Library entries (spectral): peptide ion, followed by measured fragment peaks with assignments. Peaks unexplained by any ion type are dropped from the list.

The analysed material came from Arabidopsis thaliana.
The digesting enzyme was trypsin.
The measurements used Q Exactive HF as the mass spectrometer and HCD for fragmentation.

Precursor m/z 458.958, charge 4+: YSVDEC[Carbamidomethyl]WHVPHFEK
147.113 15 "y1"
159.093 14 "imm(W)"
159.113 100 "int(SV-CO)"
169.097 8 "int(SV-H2O)"
187.108 17 "int(SV)"
215.103 6 "int(VD)"
217.081 9 "int(DE-CO)"
223.108 26 "a2"
235.120 14 "int(PH)"
237.135 5 "int(HV)"
245.076 5 "int(DE)"
251.104 9 "b2"
258.145 11 "y2-H2O"
276.155 11 "y2"
324.147 5 "int(WH)"
382.188 4 "int(PHF)"
405.108 16 "int(DEC[Carbamidomethyl])"
423.223 26 "y3"
447.236 9 "y7++"
511.230 7 "int(PHFE)"
540.275 5 "y8++"
542.273 4 "y4-H2O"
560.282 14 "y4"
611.775 4 "y9-NH3++"
620.291 9 "y9++"
639.325 8 "y5-H2O"
657.335 76 "y5"
675.803 7 "y10-H2O++"
684.810 8 "y10++"
733.325 4 "y11-H2O++"
742.324 39 "y11++"
756.404 19 "y6"
893.464 16 "y7"
1079.549 7 "y8"
Confidence: firm, 99%

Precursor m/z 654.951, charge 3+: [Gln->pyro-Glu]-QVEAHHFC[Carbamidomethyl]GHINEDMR
158.093 4 "y1-NH3"
175.119 14 "y1"
181.109 3 "int(AH-CO)"
183.113 12 "a2"
200.139 12 "int(IN-CO)"
209.104 4 "int(AH)"
211.108 7 "b2"
223.155 5 "int(HI-CO)"
228.134 5 "int(IN)"
251.151 4 "int(HI)"
257.140 5 "int(HF-CO)"
275.126 4 "int(HH)"
285.135 7 "int(HF)"
289.133 5 "y2-NH3"
306.160 100 "y2"
340.151 10 "b3"
421.187 5 "y3"
457.711 6 "y7++"
486.221 3 "y8++"
520.252 17 "a5"
548.246 18 "b5"
550.229 6 "y4"
566.234 7 "y9++"
593.746 22 "b10++"
639.771 10 "y10++"
647.242 5 "y5-NH3"
649.276 4 "prec-NH3+++"
657.311 8 "a6"
664.272 45 "y5"
685.305 15 "b6"
707.309 5 "b12++"
708.301 23 "y11++"
776.831 5 "y12++"
777.354 38 "y6"
804.381 3 "a7"
829.344 16 "b14++"
832.373 8 "b7"
914.414 4 "y7"
971.436 10 "y8"
992.403 8 "b8"
1049.426 16 "b9"
1131.466 10 "y9"
1186.486 6 "b10"
1278.535 7 "y10"
Confidence: firm, 99%